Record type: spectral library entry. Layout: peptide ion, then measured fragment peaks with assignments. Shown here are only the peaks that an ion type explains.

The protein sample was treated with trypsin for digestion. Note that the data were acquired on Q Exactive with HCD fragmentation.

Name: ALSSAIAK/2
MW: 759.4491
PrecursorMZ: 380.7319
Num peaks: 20
129.102 23 y1-H2O
130.086 9 y1-NH3
147.113 15 y1
157.134 100 a2
167.118 3 b2-H2O
185.128 21 b2
200.139 5 y2-H2O
201.124 5 y2-NH3
218.150 34 y2
228.098 16 int(SSA-H2O)
246.108 21 int(SSA)
272.162 3 b3
331.200 6 a4
331.235 6 y3
359.193 14 b4
402.275 5 y4
430.230 3 b5
489.305 11 y5
576.336 72 y6
689.418 7 y7
Match probability: 0.99

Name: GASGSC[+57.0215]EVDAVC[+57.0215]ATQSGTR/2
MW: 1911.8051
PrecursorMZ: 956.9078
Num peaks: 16
290.080 14 int(C[+57.0215]E)
333.188 8 y3
377.112 9 int(SC[+57.0215]E)
389.151 8 int(C[+57.0215]EV)
420.220 20 y4
548.283 11 y5
649.327 20 y6
720.362 21 y7
862.383 8 y8-H2O
880.393 90 y8
979.469 47 y9
1050.500 47 y10
1165.530 100 y11
1264.590 49 y12
1393.621 20 y13
1553.659 15 y14
Match probability: 0.99

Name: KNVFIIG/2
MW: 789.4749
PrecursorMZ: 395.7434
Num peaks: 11
120.081 13 immonium F
189.123 39 y2
243.146 14 b2
324.202 13 b3-H2O
325.187 11 b3-NH3
342.214 17 b3
361.188 18 int(NVF)
489.279 43 b4
574.374 37 a5
585.341 18 b5-NH3
602.365 100 b5
Match probability: 0.95

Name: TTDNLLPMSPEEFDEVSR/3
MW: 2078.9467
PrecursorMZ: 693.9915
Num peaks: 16
199.108 27 int(PE-CO)
201.106 27 int(PM-CO)
227.103 26 int(PE)
229.101 27 int(PM)
262.149 23 y2
316.134 34 int(PMS)
490.264 28 y4
545.253 31 b5
554.249 64 y9^2+
605.288 56 y5
641.319 25 b6-NH3
752.353 58 y6
881.395 72 y7
1010.445 29 y8
1107.500 100 y9
1194.510 60 y10
Match probability: 0.99